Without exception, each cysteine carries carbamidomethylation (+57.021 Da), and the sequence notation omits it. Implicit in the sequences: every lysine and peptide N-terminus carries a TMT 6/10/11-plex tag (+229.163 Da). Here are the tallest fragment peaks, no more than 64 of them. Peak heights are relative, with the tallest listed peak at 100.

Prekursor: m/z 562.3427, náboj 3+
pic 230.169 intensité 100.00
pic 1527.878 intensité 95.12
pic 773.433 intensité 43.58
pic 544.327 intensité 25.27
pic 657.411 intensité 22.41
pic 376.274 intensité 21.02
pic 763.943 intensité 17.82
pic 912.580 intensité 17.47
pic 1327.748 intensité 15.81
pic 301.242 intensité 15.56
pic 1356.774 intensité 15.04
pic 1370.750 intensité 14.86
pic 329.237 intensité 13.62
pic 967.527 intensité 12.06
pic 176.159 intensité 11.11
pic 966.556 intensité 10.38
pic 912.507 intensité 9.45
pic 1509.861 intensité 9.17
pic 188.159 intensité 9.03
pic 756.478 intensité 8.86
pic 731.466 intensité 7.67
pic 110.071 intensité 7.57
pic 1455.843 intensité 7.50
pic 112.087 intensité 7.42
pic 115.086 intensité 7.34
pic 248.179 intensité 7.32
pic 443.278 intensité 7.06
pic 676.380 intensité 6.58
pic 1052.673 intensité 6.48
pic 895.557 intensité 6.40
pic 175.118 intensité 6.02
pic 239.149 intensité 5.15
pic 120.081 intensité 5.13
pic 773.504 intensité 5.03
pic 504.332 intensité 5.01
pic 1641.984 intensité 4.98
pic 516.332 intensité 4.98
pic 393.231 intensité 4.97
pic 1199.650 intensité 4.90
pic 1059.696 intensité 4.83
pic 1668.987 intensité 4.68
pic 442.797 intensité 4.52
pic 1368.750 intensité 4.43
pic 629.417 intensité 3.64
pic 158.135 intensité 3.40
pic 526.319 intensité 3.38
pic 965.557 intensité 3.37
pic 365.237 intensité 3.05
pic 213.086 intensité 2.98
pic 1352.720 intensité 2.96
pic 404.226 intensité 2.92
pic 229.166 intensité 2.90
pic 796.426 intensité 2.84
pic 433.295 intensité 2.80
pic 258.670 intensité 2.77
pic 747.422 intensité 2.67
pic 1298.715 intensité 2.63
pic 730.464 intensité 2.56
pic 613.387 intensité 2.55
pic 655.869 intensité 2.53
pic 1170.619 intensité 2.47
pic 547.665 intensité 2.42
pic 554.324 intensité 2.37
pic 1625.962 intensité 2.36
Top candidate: VNTLVRPDGQK
ID confidence: near certain
Molecular formula: C68[13C]8H131N19[15N]2O21
Cleavages seen: 9 of 10
Protein match: Large ribosomal subunit protein uL23 N-terminal domain-containing protein (NEMVEDRAFT_v1g160446, A7RM97)
Protein positions: 122-132
Measured neutral mass: 1684.006 Da
Order not shown by the fragments: D8-G9
Labelled peaks:
y1	376.274
y2	504.332
y4	676.380
y5	773.433
y10	1356.774
b1	329.237
b2	443.278
b3	544.327
b4	657.411
b5	756.478
b6	912.580
y6-17	912.507
b3-18	526.319
b6-17	895.557
b8-17^2+	554.324
a1	301.242
a3	516.332
a4	629.417
immonium R-17	112.087
tag ion	230.169

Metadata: Origin (species): Nematostella vectensis. Recorded for this sample: material: decellularized mesoglea (extracellular matrix). Peptides were produced with trypsin as the protease. Instrument: Q Exactive.